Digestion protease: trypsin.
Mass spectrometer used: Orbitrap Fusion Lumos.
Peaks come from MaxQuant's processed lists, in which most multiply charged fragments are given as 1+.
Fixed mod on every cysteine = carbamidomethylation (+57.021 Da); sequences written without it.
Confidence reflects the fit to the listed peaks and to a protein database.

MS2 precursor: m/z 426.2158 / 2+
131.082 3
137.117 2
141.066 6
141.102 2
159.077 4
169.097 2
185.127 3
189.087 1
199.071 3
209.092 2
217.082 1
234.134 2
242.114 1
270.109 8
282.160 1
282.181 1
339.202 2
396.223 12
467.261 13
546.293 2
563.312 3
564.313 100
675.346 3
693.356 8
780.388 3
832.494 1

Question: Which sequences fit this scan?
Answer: ASEPAGGPR[Label:13C(6)15N(4)] (99%)

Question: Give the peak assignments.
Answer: 131.082 -> a2, 141.066 -> b2-H2O, 141.102 -> internal PA-CO, 159.077 -> b2, 169.097 -> internal PA, 185.127 -> y1, 189.087 -> internal SE-CO, 199.071 -> internal SE-H2O, 217.082 -> internal SE, 234.134 -> y5²⁺, 270.109 -> b3-H2O, 282.181 -> y2, 339.202 -> y3, 396.223 -> y4, 467.261 -> y5, 564.313 -> y6, 675.346 -> y7-H2O, 693.356 -> y7, 780.388 -> y8